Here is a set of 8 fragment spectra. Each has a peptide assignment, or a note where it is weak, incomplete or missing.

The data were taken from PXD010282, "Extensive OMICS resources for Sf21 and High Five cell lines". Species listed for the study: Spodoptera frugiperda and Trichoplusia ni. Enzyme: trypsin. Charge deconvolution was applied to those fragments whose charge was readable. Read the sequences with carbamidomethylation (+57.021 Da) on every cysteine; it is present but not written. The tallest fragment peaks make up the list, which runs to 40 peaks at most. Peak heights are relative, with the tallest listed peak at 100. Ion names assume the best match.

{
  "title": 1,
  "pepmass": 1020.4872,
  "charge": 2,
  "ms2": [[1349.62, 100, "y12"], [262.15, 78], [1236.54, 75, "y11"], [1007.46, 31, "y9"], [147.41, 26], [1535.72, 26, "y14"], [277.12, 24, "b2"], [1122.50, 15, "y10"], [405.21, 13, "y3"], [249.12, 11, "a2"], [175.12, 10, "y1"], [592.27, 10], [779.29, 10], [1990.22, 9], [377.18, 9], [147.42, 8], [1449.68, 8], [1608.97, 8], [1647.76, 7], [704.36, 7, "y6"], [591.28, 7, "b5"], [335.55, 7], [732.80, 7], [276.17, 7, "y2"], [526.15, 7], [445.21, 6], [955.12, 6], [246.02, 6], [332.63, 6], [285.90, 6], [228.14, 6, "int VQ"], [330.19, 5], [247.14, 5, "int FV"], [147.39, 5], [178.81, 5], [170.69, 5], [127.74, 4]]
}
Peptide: EFVQSVLNDSSELADETR at M+1 (near certain)
Protein match: Condensin complex subunit 3 (LOC113502750, A0A7E5WHQ5)
Taxon: Trichoplusia ni

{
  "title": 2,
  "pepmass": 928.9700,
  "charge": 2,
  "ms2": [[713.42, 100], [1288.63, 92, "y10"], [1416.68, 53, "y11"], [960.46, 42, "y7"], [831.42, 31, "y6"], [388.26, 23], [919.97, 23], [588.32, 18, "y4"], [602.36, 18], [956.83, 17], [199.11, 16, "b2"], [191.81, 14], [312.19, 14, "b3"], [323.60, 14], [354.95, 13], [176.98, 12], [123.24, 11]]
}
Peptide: TPLQQTNLEQDINWR at M+1 (near certain)
Protein match: Protein male-specific lethal-1-like isoform X1 (LOC113495542, A0A7E5VP34)
Taxon: Trichoplusia ni

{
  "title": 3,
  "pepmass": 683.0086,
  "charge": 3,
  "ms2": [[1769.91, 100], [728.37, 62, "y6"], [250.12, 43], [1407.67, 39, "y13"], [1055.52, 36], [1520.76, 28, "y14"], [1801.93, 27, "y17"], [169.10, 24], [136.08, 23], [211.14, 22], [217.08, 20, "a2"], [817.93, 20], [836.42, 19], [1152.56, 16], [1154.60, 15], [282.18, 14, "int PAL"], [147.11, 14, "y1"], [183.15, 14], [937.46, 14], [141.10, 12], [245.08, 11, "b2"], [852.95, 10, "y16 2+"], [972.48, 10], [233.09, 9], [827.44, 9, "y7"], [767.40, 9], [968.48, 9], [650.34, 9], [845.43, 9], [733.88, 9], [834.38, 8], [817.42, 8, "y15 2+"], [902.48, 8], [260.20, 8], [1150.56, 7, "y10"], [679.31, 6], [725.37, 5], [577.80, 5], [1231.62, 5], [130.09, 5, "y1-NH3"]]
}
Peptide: DEPALIDAADAHVPHFAEK at M+1 (very likely)
Protein match: Protein furry isoform X1 (LOC113504291, A0A7E5WQ86)
Taxon: Trichoplusia ni

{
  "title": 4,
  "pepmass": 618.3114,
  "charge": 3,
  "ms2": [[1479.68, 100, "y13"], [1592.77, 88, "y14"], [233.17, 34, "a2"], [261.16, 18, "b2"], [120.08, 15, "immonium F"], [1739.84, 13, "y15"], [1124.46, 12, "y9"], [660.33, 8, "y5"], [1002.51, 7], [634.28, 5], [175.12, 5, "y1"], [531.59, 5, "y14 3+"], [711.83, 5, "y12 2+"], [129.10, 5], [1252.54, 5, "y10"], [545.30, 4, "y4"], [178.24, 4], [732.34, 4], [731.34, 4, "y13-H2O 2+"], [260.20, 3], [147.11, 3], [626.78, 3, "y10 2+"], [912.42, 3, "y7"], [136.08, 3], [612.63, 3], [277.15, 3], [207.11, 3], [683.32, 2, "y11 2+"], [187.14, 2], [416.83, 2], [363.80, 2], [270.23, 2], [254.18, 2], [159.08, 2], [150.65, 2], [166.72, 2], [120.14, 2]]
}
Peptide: LFIGGIKD[Dehydrated]DHDDEQLR (toss-up); alternatively LFIGGIKDD[Dehydrated]HDDEQLR (toss-up)

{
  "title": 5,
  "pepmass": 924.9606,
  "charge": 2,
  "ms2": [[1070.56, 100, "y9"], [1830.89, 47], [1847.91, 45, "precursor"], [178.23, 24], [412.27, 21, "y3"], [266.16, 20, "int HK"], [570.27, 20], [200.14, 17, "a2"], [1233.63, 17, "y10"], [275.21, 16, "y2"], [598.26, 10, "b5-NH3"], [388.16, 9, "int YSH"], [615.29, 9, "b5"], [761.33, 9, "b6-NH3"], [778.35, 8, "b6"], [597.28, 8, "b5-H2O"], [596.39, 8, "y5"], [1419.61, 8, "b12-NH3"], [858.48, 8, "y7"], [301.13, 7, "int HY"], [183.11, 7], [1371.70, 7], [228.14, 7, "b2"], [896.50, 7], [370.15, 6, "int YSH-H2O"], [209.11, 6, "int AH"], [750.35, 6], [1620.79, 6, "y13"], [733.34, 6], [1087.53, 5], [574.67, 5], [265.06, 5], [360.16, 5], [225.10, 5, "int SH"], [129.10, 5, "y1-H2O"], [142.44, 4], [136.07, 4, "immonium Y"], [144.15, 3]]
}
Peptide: QVYSHYPDFDLAHKK at M+1 (near certain)

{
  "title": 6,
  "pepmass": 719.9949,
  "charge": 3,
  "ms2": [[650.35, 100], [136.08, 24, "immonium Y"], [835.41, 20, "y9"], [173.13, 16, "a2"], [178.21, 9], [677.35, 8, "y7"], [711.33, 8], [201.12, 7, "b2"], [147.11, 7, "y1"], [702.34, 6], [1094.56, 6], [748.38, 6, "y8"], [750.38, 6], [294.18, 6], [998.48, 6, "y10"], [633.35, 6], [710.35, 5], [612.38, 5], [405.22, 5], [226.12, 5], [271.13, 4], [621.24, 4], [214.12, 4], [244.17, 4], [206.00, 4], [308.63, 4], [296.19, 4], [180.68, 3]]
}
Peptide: SLYYENEM[Oxidation]LYSASSGGELK at M+1 (very likely)
Protein match: P21-activated protein kinase-interacting protein 1-like (LOC113496909, A0A7E5VUU1)
Taxon: Trichoplusia ni

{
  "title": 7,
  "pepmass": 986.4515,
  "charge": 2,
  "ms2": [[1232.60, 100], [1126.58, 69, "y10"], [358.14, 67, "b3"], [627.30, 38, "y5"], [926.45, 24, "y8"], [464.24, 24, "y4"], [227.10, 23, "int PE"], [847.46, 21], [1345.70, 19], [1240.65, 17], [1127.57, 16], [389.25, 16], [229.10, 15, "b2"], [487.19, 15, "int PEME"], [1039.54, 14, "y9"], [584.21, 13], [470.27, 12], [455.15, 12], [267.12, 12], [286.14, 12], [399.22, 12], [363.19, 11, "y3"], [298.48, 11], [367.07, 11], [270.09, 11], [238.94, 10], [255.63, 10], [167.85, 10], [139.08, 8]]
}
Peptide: MPEMEN[Deamidated]LSIGEIYTSEK (very likely)
Protein match: Asparagine--tRNA ligase, cytoplasmic (LOC113503013, A0A7E5WIQ6)
Taxon: Trichoplusia ni

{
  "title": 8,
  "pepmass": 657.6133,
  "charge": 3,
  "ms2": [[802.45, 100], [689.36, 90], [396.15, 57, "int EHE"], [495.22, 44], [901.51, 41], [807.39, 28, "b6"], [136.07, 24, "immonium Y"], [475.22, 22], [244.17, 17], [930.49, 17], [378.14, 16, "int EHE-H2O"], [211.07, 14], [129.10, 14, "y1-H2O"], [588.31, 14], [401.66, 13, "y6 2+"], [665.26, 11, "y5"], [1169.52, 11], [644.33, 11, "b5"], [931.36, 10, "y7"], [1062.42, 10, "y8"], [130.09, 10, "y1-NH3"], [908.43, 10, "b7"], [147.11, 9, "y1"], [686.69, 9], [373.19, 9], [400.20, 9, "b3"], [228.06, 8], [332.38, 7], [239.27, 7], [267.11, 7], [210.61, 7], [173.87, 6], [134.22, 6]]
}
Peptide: ERNMLYTMEHECNDK at M+1 (near certain)